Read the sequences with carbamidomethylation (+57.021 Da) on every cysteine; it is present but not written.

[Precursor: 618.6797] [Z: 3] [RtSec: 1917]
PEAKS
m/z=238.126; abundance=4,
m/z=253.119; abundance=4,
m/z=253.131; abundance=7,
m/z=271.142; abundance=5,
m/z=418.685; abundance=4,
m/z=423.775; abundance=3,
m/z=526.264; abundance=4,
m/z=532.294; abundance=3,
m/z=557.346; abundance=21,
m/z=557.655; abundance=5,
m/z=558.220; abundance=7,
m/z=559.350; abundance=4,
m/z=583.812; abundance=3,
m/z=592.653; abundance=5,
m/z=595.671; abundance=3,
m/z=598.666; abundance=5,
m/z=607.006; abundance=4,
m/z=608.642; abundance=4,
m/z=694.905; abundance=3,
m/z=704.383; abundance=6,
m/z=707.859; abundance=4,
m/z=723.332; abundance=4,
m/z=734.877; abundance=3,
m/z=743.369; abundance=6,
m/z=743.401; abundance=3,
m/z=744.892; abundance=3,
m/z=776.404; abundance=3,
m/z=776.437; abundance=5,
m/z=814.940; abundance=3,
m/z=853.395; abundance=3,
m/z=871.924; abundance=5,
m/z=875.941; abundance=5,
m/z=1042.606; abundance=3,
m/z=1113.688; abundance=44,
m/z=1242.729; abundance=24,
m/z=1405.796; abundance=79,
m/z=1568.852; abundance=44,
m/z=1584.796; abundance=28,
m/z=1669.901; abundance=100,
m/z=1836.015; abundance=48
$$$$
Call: ALTYYEPGLRPVLKPH - 90%
Precursor mass error: -1.4 ppm
Share of listed intensity explained: 63%
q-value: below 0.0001
Protein's organism: Caulobacter vibrioides
Marked peaks: 253.13 (y2), 423.78 (y7²⁺), 557.35 (y10²⁺), 723.33 (b6-H2O), 1113.69 (y10), 1242.73 (y11), 1405.80 (y12), 1568.85 (y13), 1669.90 (y14)

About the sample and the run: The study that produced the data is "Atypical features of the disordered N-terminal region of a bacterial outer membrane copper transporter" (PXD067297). This sample is of Caulobacter vibrioides NA1000 origin. Conditions of this sample: strain: NA1000; medium: PYE. Proteins were cut into peptides with trypsin. Note that the instrument was timsTOF Pro.